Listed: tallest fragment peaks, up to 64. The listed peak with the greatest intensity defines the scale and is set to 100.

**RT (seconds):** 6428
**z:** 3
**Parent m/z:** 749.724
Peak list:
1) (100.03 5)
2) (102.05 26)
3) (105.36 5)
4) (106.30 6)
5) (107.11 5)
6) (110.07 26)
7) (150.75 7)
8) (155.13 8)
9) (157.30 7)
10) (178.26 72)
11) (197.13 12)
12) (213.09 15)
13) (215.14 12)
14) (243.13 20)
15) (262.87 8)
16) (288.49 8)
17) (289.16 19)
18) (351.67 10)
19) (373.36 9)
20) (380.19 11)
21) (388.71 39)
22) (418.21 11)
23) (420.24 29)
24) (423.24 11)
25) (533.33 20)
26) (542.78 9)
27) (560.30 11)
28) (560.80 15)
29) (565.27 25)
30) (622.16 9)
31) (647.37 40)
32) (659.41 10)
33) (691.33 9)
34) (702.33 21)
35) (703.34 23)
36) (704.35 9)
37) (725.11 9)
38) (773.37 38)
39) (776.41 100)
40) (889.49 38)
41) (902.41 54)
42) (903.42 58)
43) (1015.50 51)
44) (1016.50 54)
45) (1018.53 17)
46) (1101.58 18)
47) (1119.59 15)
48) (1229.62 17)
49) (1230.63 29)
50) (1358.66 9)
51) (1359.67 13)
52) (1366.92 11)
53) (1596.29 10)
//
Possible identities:
1) (+304.21)-DLNELQ(+0.98)TLIEAHFENR | 99%
Modified residues: a TMTpro tag on the N-terminus and deamidation on Q6; Calculated mass: 2246.1504 Da; Backbone bonds with an ion: 14 of 15; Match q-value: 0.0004; From protein: Troponin T, cardiac muscle (Tnnt2, P50752); Organism: Mus musculus; Neutral mass: 2246.150 Da; Order not fixed by the main ion series: N15-R16
Identified fragments:
- 776.41: b(4)
- 903.42: y(7) 13C
- 1016.50: y(8) 13C
- 902.41: y(7)
- 1015.50: y(8)
- 647.37: b(3)
- 773.37: y(6)
- 889.49: b(5)
- 420.24: b(1)
- 110.07: imm. H
- 102.05: imm. E
- 565.27: y(4)
- 702.33: y(5)
- 533.33: b(2)
- 243.13: internal EL
- 289.16: y(2)
- 1101.58: b(7)-H2O
- 1229.62: y(10)
- 1018.53: b(6)
- 1119.59: b(7)
- 1359.67: y(11) 13C
- 215.14: internal TL
- 197.13: internal TL-H2O
- 418.21: y(3)
- 351.67: y(5)++
- 1358.66: y(11)

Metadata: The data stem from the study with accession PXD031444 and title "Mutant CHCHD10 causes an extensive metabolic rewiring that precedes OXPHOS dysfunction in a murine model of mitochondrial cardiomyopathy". Organism(s): Mus musculus. The sample: material: heart. Peptides were generated by digestion with trypsin. Mass spectrometer: Orbitrap Fusion Lumos. Fragmentation method: HCD.